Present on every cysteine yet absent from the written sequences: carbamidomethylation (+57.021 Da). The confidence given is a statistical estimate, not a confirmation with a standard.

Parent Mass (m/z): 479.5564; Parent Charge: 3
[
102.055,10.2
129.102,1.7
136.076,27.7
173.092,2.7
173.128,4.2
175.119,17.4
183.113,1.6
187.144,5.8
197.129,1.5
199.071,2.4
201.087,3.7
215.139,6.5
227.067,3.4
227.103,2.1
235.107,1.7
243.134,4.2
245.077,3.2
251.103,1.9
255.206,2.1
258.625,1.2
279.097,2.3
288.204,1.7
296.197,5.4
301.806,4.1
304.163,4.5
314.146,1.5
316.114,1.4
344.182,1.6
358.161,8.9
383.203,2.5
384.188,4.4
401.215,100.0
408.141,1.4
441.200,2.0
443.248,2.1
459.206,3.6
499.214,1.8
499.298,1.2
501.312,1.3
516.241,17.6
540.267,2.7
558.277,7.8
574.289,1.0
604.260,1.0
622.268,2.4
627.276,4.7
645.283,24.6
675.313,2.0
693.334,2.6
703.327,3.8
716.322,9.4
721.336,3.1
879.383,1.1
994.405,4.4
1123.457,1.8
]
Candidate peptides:
  VTLEDYAEDPER: confident
Mods: none; Formula: C61H93N15O25; Mass error: +0.5 ppm; Matched intensity: 92%; Backbone bonds with an ion: 9 of 11; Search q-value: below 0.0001; Protein match: 5-oxoprolinase (SMACR_03136, A0A8S8ZXX1); Residues: 141-152; Organism: Sordaria macrospora
Peak identities:
401.22,y3
136.08,imm Y
645.28,y5
516.24,y4
175.12,y1
102.06,imm E
716.32,y6
358.16,internal LED
558.28,b5
215.14,internal TL
187.14,internal TL-28
296.20,b3-18
627.28,y5-18
304.16,y2
994.41,y8
384.19,y3-17
243.13,internal LE
173.13,a2
703.33,b6-18
201.09,internal AE
459.21,internal TLED
227.07,internal ED-18
245.08,internal ED
721.34,b6
173.09,internal AE-28
540.27,b5-18
383.20,y3-18
279.10,internal DY
227.10,internal PE
443.25,b4
251.10,internal DY-28
1123.46,y9
499.21,y4-17
235.11,internal YA
183.11,b2-18
344.18,internal TLE
197.13,internal TL-18
316.11,internal AED
408.14,internal EDY
258.63,y4(2+)
879.38,y7

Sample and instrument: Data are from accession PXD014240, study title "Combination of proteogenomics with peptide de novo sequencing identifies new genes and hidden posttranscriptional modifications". The analysed material came from Sordaria macrospora. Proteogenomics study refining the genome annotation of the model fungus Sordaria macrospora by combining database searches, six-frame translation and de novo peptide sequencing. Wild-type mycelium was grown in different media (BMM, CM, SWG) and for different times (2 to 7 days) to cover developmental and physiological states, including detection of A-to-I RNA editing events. Experimental condition: strain: R19027 (wild type); genotype: wild type; genome: PRJNA391581; material: mycelium; time: 7 days; medium: BMM liquid medium; method: trypsin digestion, pH 8. Digestion protease: trypsin.